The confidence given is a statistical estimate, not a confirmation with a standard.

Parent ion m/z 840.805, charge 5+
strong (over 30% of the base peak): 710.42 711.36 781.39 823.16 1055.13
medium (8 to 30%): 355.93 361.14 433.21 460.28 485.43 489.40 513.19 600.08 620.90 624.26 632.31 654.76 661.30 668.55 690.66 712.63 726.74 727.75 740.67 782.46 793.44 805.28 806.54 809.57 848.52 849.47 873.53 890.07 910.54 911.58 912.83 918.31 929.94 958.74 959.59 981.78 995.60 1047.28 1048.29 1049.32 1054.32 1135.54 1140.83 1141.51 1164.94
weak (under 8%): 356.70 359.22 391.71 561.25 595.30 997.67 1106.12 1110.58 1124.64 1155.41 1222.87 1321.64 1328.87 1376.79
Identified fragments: 359.22 = b3 | 391.71 = y6^2 | 485.43 = y3 | 1047.28 = b19^2 | 1321.64 = y11
Ranking:
1. NPFNKPNIETGENHN(+0.98)GQSISNENDVKPISIEAPQ(+0.98)FYR | 15%
2. NPFNKPNIETGENHNGQSISNEN(+0.98)DVKPISIEAPQ(+0.98)FYR | 10%
3. NPFN(+0.98)KPNIETGENHN(+0.98)GQSISNENDVKPISIEAPQFYR | 5%
4. N(+0.98)PFNKPNIETGENHN(+0.98)GQSISNENDVKPISIEAPQFYR | 5%
5. something else | 65%

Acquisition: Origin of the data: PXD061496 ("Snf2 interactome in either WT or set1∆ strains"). The sample was sourced from Saccharomyces cerevisiae. Recorded for this sample: material: Snf2-GFP affinity purification; extract: GFP nanobody pull-down, in-gel trypsin digest. The sample was digested using trypsin. Mass spectrometer used: Orbitrap Fusion. The fragment scans are low resolution (about ±0.5 m/z).